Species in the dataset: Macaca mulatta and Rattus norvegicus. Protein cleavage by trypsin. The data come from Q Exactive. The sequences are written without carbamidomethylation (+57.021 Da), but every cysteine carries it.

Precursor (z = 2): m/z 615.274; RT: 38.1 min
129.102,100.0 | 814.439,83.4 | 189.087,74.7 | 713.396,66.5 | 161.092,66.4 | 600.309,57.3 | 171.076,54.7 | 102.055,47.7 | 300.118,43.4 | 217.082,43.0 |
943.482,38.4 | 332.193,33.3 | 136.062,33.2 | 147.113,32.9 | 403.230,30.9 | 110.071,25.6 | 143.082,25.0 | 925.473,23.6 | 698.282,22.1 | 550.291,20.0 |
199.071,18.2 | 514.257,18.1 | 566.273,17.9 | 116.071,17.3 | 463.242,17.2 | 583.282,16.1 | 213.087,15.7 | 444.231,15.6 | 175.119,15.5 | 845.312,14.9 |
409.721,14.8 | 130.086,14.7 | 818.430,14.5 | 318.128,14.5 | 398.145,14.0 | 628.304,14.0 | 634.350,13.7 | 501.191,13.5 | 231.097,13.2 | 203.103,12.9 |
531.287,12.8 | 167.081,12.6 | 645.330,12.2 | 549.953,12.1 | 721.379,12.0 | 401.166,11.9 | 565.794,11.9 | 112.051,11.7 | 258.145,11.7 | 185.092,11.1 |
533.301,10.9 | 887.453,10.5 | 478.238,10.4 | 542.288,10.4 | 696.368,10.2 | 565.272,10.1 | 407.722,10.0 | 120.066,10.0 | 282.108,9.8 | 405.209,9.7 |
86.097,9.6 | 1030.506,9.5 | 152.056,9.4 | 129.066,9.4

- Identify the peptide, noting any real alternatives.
  TSETLS[Phospho]QAGQK
Match confidence: high

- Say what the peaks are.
  147.113	y_1
332.193	y_3
403.230	y_4
531.287	y_5
698.282	y_6
189.087	b_2
318.128	b_3
129.102	y_1-H2O
130.086	y_1-NH3
258.145	y_2-NH3
600.309	y_6-H3PO4
713.396	y_7-H3PO4
814.439	y_8-H3PO4
407.722	y_8-H3PO4^2
943.482	y_9-H3PO4
1030.506	y_10-H3PO4
171.076	b_2-H2O
300.118	b_3-H2O
401.166	b_4-H2O
514.257	b_5-H2O
161.092	a_2
129.066	int(AG)
199.071	int(SE-H2O)
203.103	int(ET-CO)
213.087	int(ET-H2O)
217.082	int(SE)
231.097	int(ET)
86.097	Imm-L/I
102.055	Imm-E

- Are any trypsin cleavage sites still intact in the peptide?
  None were missed.

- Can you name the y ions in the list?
  y1, y3, y4, y5 and y6.

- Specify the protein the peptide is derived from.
  Tumor protein D52 (TPD52, A0A5F7ZU92, Macaca mulatta), residues 252 to 262; the same sequence is also encoded elsewhere (other genes: 2).